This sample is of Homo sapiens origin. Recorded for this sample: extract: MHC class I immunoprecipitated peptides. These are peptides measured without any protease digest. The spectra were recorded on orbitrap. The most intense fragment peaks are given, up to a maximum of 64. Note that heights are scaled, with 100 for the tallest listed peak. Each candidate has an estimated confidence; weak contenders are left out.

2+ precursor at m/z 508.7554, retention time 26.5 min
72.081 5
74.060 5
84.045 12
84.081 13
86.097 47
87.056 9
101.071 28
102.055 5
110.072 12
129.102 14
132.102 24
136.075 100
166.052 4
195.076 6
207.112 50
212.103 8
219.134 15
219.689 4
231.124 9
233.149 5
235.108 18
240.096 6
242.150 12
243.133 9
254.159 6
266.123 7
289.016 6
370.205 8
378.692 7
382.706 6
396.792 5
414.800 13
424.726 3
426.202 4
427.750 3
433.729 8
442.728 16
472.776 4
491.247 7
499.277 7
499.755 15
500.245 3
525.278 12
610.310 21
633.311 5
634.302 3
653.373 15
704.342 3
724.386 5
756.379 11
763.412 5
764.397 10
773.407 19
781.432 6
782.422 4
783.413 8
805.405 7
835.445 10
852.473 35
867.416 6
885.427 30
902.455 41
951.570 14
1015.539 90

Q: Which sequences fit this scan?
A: NPNKTENSL
Assignment confidence: fairly high
Alternatives: none

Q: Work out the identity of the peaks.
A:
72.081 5 ?
74.060 5 T immonium
84.045 12 E-18 immonium
84.081 13 K-17 immonium
86.097 47 L/I immonium
87.056 9 a1
101.071 28 ?
102.055 5 E immonium
110.072 12 ?
129.102 14 ?
132.102 24 y1
136.075 100 ?
166.052 4 ?
195.076 6 b2-17
207.112 50 ?
212.103 8 b2
219.134 15 y2
219.689 4 ?
231.124 9 ?
233.149 5 ?
235.108 18 ?
240.096 6 ?
242.150 12 ?
243.133 9 ?
254.159 6 ?
266.123 7 ?
289.016 6 ?
370.205 8 ?
378.692 7 ?
382.706 6 ?
396.792 5 ?
414.800 13 ?
424.726 3 ?
426.202 4 ?
427.750 3 ?
433.729 8 ?
442.728 16 y8-18^2+
472.776 4 ?
491.247 7 ?
499.277 7 ?
499.755 15 ?
500.245 3 p-17^2+
525.278 12 ?
610.310 21 ?
633.311 5 ?
634.302 3 ?
653.373 15 ?
704.342 3 ?
724.386 5 ?
756.379 11 ?
763.412 5 ?
764.397 10 ?
773.407 19 ?
781.432 6 ?
782.422 4 ?
783.413 8 ?
805.405 7 y7
835.445 10 ?
852.473 35 ?
867.416 6 ?
885.427 30 y8-17
902.455 41 y8
951.570 14 ?
1015.539 90 ?

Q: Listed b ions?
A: b2.

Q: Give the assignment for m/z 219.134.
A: The m/z 219.134 peak is y2, meaning the last 2 residues (SL), charge 1+.